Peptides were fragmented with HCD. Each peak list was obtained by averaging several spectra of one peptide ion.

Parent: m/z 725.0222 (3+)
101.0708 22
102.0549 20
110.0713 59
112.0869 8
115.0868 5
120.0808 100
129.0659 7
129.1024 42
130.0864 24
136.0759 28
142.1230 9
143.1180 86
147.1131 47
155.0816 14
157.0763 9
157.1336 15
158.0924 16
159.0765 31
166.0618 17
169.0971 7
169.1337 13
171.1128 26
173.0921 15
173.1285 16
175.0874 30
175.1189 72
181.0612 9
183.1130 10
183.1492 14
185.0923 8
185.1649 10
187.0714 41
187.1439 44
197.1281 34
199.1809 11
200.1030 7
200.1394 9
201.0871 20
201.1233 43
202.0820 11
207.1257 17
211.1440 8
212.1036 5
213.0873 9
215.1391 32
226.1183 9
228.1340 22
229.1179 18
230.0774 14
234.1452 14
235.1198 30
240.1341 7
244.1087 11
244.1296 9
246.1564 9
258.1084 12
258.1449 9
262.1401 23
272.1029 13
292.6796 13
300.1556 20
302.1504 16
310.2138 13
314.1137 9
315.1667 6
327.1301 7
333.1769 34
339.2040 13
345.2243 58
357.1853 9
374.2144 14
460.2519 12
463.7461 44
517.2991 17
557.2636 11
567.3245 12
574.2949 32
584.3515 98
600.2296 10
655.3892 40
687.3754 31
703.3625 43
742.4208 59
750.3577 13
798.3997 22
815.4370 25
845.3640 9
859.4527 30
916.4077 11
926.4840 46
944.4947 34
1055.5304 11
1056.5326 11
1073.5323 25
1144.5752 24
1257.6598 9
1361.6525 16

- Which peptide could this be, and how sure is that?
  DALNSGDTAALAEW[+15.9949]SAPIQAR
Confidence: confident, 99%
Next best: none

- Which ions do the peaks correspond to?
  175.1189 → y1
246.1564 → y2
374.2144 → y3
584.3515 → y5
292.6796 → y5++
655.3892 → y6
742.4208 → y7
944.4947 → y8
1073.5323 → y9
1144.5752 → y10
1257.6598 → y11
187.0714 → b2
300.1556 → b3
845.3640 → b9
916.4077 → b10
158.0924 → y1-NH3
357.1853 → y3-NH3
567.3245 → y5-NH3
926.4840 → y8-H2O
463.7461 → y8-H2O++
1055.5304 → y9-H2O
159.0765 → a2
226.1183 → int(TAA-H2O)
244.1296 → int(TAA)
315.1667 → int(LNS)
339.2040 → int(PIQ)
101.0708 → immonium Q
102.0549 → immonium E
112.0869 → immonium R-NH3
1056.5326 → y9-H2O 13C

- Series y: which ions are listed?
  y1, y2, y3, y5, y6, y7, y8, y9, y10 and y11.

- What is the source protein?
  5-methyltetrahydropteroyltriglutamate--homocysteine methyltransferase (metE, P25665), residues 361 to 381.

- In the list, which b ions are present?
  b2, b3, b9 and b10.